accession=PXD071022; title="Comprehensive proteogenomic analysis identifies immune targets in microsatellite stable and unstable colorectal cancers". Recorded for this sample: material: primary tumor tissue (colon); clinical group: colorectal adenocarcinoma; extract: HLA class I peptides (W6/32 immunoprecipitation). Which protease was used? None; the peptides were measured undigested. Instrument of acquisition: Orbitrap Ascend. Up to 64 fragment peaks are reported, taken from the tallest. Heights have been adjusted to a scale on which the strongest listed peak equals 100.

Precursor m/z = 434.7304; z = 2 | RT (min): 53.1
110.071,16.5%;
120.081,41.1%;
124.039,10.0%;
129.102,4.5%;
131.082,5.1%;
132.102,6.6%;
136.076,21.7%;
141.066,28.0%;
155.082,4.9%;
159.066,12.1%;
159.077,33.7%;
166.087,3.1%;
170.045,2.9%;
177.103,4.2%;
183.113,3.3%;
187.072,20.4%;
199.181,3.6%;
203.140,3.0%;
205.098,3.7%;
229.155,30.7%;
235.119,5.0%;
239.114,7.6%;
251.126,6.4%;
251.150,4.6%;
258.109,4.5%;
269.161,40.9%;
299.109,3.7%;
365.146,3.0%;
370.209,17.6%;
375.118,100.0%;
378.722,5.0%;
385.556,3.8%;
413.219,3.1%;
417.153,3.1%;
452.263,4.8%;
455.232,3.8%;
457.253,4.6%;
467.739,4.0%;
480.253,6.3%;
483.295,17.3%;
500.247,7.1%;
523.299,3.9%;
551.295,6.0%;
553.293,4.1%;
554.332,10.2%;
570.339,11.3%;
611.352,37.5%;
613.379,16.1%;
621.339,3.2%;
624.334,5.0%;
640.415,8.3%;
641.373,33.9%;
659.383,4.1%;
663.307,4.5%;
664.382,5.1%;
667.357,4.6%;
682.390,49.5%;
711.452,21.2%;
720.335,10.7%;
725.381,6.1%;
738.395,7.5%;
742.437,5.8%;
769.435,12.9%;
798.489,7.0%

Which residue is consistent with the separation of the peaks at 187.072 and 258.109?
With a residue mass of 71.037, alanine (A) matches the gap of 71.037.

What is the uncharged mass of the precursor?
A neutral mass of 867.446 Da follows from (m/z − 1.00728) × 2.

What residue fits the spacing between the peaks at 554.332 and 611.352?
The spacing comes out at 57.020. That corresponds to glycine (G), residue mass 57.021.

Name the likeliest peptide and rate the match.
GEAGALTHL
Confidence in the match: confident, 99%

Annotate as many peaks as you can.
{"y1": 132.10, "y2": 269.16, "y3": 370.21, "y4": 483.30, "y5": 554.33, "y6": 611.35, "y7": 682.39, "b2": 187.07, "b3": 258.11, "y2-H2O": 251.15, "y7-H2O": 664.38, "a2": 159.08, "imm H": 110.07}

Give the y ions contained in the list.
y1, y2, y3, y4, y5, y6 and y7.